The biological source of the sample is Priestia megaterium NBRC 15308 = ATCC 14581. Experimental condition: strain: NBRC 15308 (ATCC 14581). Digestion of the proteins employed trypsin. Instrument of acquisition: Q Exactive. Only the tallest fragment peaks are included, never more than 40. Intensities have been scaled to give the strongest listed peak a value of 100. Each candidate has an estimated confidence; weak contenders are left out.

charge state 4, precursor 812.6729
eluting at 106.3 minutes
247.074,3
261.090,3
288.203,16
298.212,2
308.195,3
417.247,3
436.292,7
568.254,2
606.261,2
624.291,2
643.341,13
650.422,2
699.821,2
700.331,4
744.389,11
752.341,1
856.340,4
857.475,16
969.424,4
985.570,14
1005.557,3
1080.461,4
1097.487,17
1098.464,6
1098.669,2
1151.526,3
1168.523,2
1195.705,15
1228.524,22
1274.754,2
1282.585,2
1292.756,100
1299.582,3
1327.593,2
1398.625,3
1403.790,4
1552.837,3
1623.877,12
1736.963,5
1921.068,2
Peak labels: 288.203 -> y2, 417.247 -> y3, 643.341 -> y5, 744.389 -> y6, 857.475 -> y7, 985.570 -> y8, 1195.705 -> y10, 1292.756 -> y11, 1552.837 -> y13, 1623.877 -> y14, 1736.963 -> y15, 1921.068 -> y17, 247.074 -> b2, 856.340 -> b7, 969.424 -> b8, 1097.487 -> b9, 1228.524 -> b10, 1327.593 -> b11, 1398.625 -> b12, 699.821 -> b12^2, 1274.754 -> y11-18, 1403.790 -> y12-18, 1080.461 -> b9-17, 606.261 -> b10-17^2, 261.090 -> int(ME), 298.212 -> int(ALL), 308.195 -> int(PPI), 436.292 -> int(PPIK), 650.422 -> int(PPIKLT)
Candidate peptides:
* DMVQNHMLQMVALLAMEPPIKLTPEEIR [0.99]
Precursor mass error: -0.4 ppm; Backbone bonds with an ion: 18 of 27; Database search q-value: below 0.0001